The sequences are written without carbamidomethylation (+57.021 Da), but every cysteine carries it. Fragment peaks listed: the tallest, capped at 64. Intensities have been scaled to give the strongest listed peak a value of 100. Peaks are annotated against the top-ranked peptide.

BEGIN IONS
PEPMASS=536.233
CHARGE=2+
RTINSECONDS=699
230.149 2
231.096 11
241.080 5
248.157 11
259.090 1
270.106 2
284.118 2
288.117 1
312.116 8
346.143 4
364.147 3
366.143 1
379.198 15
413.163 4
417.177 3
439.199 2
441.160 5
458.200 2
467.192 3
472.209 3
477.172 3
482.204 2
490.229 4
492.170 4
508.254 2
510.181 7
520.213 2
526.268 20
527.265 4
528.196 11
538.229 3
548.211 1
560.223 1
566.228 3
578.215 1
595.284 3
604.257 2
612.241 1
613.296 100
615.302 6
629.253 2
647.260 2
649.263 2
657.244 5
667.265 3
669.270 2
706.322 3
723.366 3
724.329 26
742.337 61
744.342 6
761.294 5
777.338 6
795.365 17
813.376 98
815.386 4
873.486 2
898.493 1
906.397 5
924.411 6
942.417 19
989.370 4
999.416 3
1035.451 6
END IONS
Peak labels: y2-H2O 230.149 | a2 231.096 | b2-H2O 241.080 | y2 248.157 | b2 259.090 | internal-AES-H2O 270.106 | internal-AES 288.117 | b3-H2O 312.116 | internal-ESF 364.147 | internal-SFM 366.143 | y3 379.198 | b4-H2O 441.160 | internal-SFMT 467.192 | y4-H2O 508.254 | y4 526.268 | y5-H2O 595.284 | y5 613.296 | y6-H2O 724.329 | y6 742.337 | y7-H2O 795.365 | y7 813.376 | y8-H2O 924.411 | y8 942.417
What it could be:
1. EEAESFMTK, probability 0.99
Elemental formula: C45H70N10O18S
Cleavages seen: 7 of 8
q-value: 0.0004
Observed mass: 1070.451 Da

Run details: Enzyme used for proteolysis: trypsin. Mass spectrometer: timsTOF Pro.